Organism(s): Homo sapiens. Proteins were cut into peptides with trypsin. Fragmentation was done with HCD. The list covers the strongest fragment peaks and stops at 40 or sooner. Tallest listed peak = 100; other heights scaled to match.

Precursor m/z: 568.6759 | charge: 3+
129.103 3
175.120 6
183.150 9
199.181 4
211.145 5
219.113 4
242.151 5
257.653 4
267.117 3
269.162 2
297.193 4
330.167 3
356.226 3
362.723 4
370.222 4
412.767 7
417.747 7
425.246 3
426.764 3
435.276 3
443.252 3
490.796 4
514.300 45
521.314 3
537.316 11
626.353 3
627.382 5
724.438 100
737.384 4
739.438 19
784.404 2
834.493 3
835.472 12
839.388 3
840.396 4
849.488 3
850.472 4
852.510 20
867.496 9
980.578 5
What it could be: {"PAKLSELIQPLPLER": 0.99}
Formula: C78H134N20O22
Theoretical neutral mass: 1702.9982 Da
Error: +4.5 ppm
Matched intensity: 78%
Species: Homo sapiens
Precursor neutral mass: 1703.006 Da
Residues whose order the peaks leave open: P1-K3, L4-E6, P12-E14
Identified fragments: y1 = 175.12, PL-CO internal = 183.15, PL internal = 211.15, IQ internal = 242.15, y4++ = 257.65, b3 = 297.19, LSE internal = 330.17, y6++ = 362.72, b7++ = 370.22, y7-H2O++ = 417.75, b8++ = 426.76, LSEL internal = 443.25, b9++ = 490.80, y4 = 514.30, b6 = 626.35, y5 = 627.38, y6 = 724.44, b7 = 739.44, y7-NH3 = 835.47, parent++ = 852.51, b9 = 980.58